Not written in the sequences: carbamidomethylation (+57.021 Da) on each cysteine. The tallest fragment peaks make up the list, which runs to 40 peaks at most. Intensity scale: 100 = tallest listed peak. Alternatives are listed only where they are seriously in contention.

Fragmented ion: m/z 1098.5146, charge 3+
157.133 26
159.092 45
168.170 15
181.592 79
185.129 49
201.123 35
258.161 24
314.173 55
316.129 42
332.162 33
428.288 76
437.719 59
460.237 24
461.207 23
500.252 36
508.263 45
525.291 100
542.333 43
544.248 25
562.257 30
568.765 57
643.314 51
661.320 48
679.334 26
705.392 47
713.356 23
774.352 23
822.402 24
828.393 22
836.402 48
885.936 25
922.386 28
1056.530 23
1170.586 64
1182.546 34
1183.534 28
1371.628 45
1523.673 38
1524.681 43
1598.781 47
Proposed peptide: RRPDHPDFDASTLYVPEDFLNSCTPGMR
Confidence in the match: 90%
PTMs: only the fixed ones | Elemental formula: C142H213N41O46S2 | Monoisotopic mass: 3292.5030 Da | Intensity explained: 31% | Cleavages seen: 8 of 27 | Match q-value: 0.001 | Organism: Homo sapiens | Order taken from the database: R1-D4, H5-D7, F8-D9, A10-Y14, P16-D18, F19-L20, N21-T24, P25-R28
Fragment annotation: b7(2+) at 437.72, y4 at 460.24, b4-NH3 at 508.26, b4 at 525.29, b9(2+) at 568.77, b14(2+) at 836.40, b15(2+) at 885.94, y8 at 922.39, y10 at 1182.55, y13 at 1523.67, y13 13C at 1524.68

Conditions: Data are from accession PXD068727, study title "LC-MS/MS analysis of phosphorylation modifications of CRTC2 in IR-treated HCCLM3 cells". Origin (species): Homo sapiens. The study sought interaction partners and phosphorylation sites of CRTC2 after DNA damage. Conditions of this sample: strain: HCCLM3; material: cells; treatment: ionizing irradiation; extract: CRTC2 pull-down, tryptic digest. Protein cleavage by trypsin. Spectra from Orbitrap Eclipse, fragmentation method HCD.